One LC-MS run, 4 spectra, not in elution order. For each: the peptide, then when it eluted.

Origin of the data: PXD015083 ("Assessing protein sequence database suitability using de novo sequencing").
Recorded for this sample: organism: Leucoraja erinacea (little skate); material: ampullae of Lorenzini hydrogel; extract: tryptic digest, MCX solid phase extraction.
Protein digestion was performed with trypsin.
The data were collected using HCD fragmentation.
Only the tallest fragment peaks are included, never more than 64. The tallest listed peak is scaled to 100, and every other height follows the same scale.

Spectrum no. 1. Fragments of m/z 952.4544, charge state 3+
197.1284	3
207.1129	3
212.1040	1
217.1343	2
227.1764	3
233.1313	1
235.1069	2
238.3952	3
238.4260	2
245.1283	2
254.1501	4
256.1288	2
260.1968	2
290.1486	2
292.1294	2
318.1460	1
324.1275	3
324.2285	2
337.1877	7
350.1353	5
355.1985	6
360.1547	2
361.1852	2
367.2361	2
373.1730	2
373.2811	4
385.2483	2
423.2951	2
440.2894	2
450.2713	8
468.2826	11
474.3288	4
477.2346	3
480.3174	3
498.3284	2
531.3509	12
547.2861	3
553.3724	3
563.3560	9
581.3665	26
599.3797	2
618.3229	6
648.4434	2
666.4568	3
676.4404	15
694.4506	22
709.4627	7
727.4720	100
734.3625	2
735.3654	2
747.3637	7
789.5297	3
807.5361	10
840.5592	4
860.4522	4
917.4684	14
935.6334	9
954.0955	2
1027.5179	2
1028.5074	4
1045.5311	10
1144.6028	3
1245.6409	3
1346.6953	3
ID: SFDYQTSSYGPYLTTVQGLEASVADR
Certainty: 0.99
Matched peaks:
197.1284	3 [none]
207.1129	3 [a2]
212.1040	1 [none]
217.1343	2 [none]
227.1764	3 [none]
233.1313	1 [none]
235.1069	2 [b2]
238.3952	3 [none]
238.4260	2 [none]
245.1283	2 [none]
254.1501	4 [none]
256.1288	2 [none]
260.1968	2 [none]
290.1486	2 [y2]
292.1294	2 [none]
318.1460	1 [none]
324.1275	3 [none]
324.2285	2 [none]
337.1877	7 [none]
350.1353	5 [b3]
355.1985	6 [none]
360.1547	2 [none]
361.1852	2 [y3]
367.2361	2 [none]
373.1730	2 [none]
373.2811	4 [none]
385.2483	2 [none]
423.2951	2 [none]
440.2894	2 [none]
450.2713	8 [none]
468.2826	11 [none]
474.3288	4 [none]
477.2346	3 [none]
480.3174	3 [none]
498.3284	2 [none]
531.3509	12 [none]
547.2861	3 [y5]
553.3724	3 [none]
563.3560	9 [none]
581.3665	26 [none]
599.3797	2 [none]
618.3229	6 [y6]
648.4434	2 [none]
666.4568	3 [none]
676.4404	15 [none]
694.4506	22 [none]
709.4627	7 [none]
727.4720	100 [none]
734.3625	2 [none]
735.3654	2 [none]
747.3637	7 [y7]
789.5297	3 [none]
807.5361	10 [none]
840.5592	4 [none]
860.4522	4 [y8]
917.4684	14 [y9]
935.6334	9 [none]
954.0955	2 [none]
1027.5179	2 [y10-H2O]
1028.5074	4 [y10-NH3]
1045.5311	10 [y10]
1144.6028	3 [y11]
1245.6409	3 [y12]
1346.6953	3 [y13]
Recorded at 90.9 min

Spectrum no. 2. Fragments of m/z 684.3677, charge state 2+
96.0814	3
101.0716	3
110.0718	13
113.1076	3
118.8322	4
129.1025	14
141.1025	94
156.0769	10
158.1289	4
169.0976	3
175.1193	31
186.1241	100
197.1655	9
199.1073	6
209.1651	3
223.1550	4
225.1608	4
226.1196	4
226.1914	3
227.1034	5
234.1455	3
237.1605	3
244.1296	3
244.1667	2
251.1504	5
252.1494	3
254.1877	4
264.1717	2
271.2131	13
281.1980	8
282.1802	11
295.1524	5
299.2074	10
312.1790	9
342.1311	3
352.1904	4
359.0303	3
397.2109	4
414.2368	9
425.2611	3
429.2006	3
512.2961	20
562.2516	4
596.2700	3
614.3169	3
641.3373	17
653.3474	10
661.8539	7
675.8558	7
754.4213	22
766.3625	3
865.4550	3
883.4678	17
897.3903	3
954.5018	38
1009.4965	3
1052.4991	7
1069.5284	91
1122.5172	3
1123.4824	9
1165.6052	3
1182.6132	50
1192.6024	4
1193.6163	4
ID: [+57.0215]-KLDAEIESIHR
Certainty: 0.90
Matched peaks:
96.0814	3 [none]
101.0716	3 [none]
110.0718	13 [H immonium]
113.1076	3 [none]
118.8322	4 [none]
129.1025	14 [none]
141.1025	94 [none]
156.0769	10 [none]
158.1289	4 [a1]
169.0976	3 [none]
175.1193	31 [y1]
186.1241	100 [b1]
197.1655	9 [none]
199.1073	6 [none]
209.1651	3 [none]
223.1550	4 [int. IH-CO]
225.1608	4 [none]
226.1196	4 [none]
226.1914	3 [none]
227.1034	5 [none]
234.1455	3 [none]
237.1605	3 [none]
244.1296	3 [none]
244.1667	2 [none]
251.1504	5 [int. IH]
252.1494	3 [none]
254.1877	4 [none]
264.1717	2 [none]
271.2131	13 [a2]
281.1980	8 [b2-H2O]
282.1802	11 [b2-NH3]
295.1524	5 [y2-NH3]
299.2074	10 [b2]
312.1790	9 [y2]
342.1311	3 [none]
352.1904	4 [none]
359.0303	3 [none]
397.2109	4 [b3-NH3]
414.2368	9 [b3]
425.2611	3 [y3]
429.2006	3 [int. LDAE]
512.2961	20 [y4]
562.2516	4 [none]
596.2700	3 [none]
614.3169	3 [b5]
641.3373	17 [y5]
653.3474	10 [none]
661.8539	7 [none]
675.8558	7 [precursor-NH3 2+]
754.4213	22 [y6]
766.3625	3 [none]
865.4550	3 [y7-H2O]
883.4678	17 [y7]
897.3903	3 [none]
954.5018	38 [y8]
1009.4965	3 [none]
1052.4991	7 [y9-NH3]
1069.5284	91 [y9]
1122.5172	3 [none]
1123.4824	9 [none]
1165.6052	3 [none]
1182.6132	50 [y10]
1192.6024	4 [none]
1193.6163	4 [b10]
Recorded at 34.7 min

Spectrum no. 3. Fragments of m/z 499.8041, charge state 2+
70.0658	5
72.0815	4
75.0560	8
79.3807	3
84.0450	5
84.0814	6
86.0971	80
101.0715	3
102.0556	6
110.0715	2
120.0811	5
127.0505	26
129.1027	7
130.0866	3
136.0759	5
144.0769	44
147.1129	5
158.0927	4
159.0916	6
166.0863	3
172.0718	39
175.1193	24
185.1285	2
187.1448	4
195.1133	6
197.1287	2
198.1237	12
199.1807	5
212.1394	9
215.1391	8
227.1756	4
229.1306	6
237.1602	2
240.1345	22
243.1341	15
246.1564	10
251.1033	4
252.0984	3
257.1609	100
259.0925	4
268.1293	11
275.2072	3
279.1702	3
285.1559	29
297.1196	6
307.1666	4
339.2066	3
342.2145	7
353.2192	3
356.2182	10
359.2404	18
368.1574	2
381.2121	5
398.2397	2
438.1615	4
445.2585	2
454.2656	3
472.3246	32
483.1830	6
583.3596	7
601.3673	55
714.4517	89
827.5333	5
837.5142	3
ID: [+57.0215]-NLLEILAR
Certainty: 0.85
Matched peaks:
70.0658	5 [none]
72.0815	4 [none]
75.0560	8 [none]
79.3807	3 [none]
84.0450	5 [E-H2O immonium]
84.0814	6 [none]
86.0971	80 [L/I immonium]
101.0715	3 [none]
102.0556	6 [E immonium]
110.0715	2 [none]
120.0811	5 [none]
127.0505	26 [none]
129.1027	7 [none]
130.0866	3 [none]
136.0759	5 [none]
144.0769	44 [a1]
147.1129	5 [none]
158.0927	4 [y1-NH3]
159.0916	6 [none]
166.0863	3 [none]
172.0718	39 [b1]
175.1193	24 [y1]
185.1285	2 [int. LA]
187.1448	4 [none]
195.1133	6 [none]
197.1287	2 [none]
198.1237	12 [none]
199.1807	5 [int. LL-CO]
212.1394	9 [none]
215.1391	8 [int. LE-CO]
227.1756	4 [int. LL]
229.1306	6 [y2-NH3]
237.1602	2 [none]
240.1345	22 [none]
243.1341	15 [int. LE]
246.1564	10 [y2]
251.1033	4 [none]
252.0984	3 [none]
257.1609	100 [a2]
259.0925	4 [none]
268.1293	11 [b2-NH3]
275.2072	3 [none]
279.1702	3 [none]
285.1559	29 [b2]
297.1196	6 [none]
307.1666	4 [none]
339.2066	3 [none]
342.2145	7 [y3-NH3]
353.2192	3 [none]
356.2182	10 [int. LLE]
359.2404	18 [y3]
368.1574	2 [none]
381.2121	5 [b3-NH3]
398.2397	2 [b3]
438.1615	4 [none]
445.2585	2 [none]
454.2656	3 [none]
472.3246	32 [y4]
483.1830	6 [none]
583.3596	7 [y5-H2O]
601.3673	55 [y5]
714.4517	89 [y6]
827.5333	5 [y7]
837.5142	3 [none]
Recorded at 90.3 min

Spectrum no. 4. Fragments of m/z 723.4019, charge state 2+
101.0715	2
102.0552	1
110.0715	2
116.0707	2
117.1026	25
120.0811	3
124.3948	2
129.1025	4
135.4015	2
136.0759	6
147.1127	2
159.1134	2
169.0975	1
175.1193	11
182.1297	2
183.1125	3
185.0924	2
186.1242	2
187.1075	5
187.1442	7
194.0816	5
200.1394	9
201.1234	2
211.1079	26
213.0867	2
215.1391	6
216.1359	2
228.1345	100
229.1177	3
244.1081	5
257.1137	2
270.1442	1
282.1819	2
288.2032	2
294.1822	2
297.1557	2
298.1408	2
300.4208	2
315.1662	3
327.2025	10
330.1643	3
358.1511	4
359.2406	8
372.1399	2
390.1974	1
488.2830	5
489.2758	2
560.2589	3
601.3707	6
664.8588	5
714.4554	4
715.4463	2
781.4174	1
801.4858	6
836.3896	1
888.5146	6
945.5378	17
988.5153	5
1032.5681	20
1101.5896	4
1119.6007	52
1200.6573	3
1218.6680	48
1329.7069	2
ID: VQVSSGSSLLEALR
Certainty: 0.99
Matched peaks:
101.0715	2 [Q immonium]
102.0552	1 [E immonium]
110.0715	2 [none]
116.0707	2 [none]
117.1026	25 [none]
120.0811	3 [none]
124.3948	2 [none]
129.1025	4 [none]
135.4015	2 [none]
136.0759	6 [none]
147.1127	2 [none]
159.1134	2 [int. VS-CO]
169.0975	1 [int. VS-H2O]
175.1193	11 [y1]
182.1297	2 [none]
183.1125	3 [int. SL-H2O]
185.0924	2 [none]
186.1242	2 [none]
187.1075	5 [int. VS]
187.1442	7 [none]
194.0816	5 [none]
200.1394	9 [a2]
201.1234	2 [int. SL]
211.1079	26 [b2-NH3]
213.0867	2 [none]
215.1391	6 [none]
216.1359	2 [none]
228.1345	100 [b2]
229.1177	3 [none]
244.1081	5 [none]
257.1137	2 [none]
270.1442	1 [none]
282.1819	2 [none]
288.2032	2 [y2]
294.1822	2 [none]
297.1557	2 [int. QVS-H2O]
298.1408	2 [none]
300.4208	2 [none]
315.1662	3 [int. QVS]
327.2025	10 [b3]
330.1643	3 [none]
358.1511	4 [none]
359.2406	8 [y3]
372.1399	2 [none]
390.1974	1 [none]
488.2830	5 [y4]
489.2758	2 [none]
560.2589	3 [none]
601.3707	6 [y5]
664.8588	5 [y13-H2O 2+]
714.4554	4 [y6]
715.4463	2 [none]
781.4174	1 [none]
801.4858	6 [y7]
836.3896	1 [none]
888.5146	6 [y8]
945.5378	17 [y9]
988.5153	5 [none]
1032.5681	20 [y10]
1101.5896	4 [y11-H2O]
1119.6007	52 [y11]
1200.6573	3 [y12-H2O]
1218.6680	48 [y12]
1329.7069	2 [y13-NH3]
Recorded at 76.3 min